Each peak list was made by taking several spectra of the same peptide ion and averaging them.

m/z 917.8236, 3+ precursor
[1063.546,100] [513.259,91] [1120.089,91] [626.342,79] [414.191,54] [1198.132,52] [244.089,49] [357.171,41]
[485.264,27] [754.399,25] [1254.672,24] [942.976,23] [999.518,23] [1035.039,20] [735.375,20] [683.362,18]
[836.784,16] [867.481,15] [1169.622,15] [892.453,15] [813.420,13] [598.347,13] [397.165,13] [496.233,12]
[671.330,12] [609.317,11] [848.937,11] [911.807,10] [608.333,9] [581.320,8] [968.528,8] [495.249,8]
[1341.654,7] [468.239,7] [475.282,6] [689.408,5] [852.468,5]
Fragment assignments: b2 at 244.09, b3 at 357.17, b4-NH3 at 397.17, b4 at 414.19, y4 at 475.28, a5 at 485.26, b5-H2O at 495.25, b5-NH3 at 496.23, b5 at 513.26, a6 at 598.35, b6-H2O at 608.33, b6-NH3 at 609.32, b6 at 626.34, y12 2+ at 671.33, b7 at 683.36, y6 at 689.41, y13 2+ at 735.38, b8 at 754.40, y15 2+ at 813.42, y25 3+ at 836.78, y16 2+ at 848.94, y7 at 852.47, b9 at 867.48, y17 2+ at 892.45, p-H2O 3+ at 911.81, y18 2+ at 942.98, b10 at 968.53, y19 2+ at 999.52, y20 2+ at 1035.04, y21 2+ at 1063.55, y22 2+ at 1120.09, y23 2+ at 1169.62, y24 2+ at 1198.13, y25 2+ at 1254.67, y12 at 1341.65
Plausible peptides: {"DQLGVLGALTSAGVKPDGGYYTLSQIK": "99%"}
PTMs: none
Molecular formula: C123H199N31O40
Matched intensity: 98%
Cleavages seen: 16 of 26
Order not fixed by the main ion series: D1-Q2, G13-V14, P16-Y20, T22-L23, S24-K27

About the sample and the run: The sample analysed here came from Zea mays. The technique used to fragment the peptides was CID.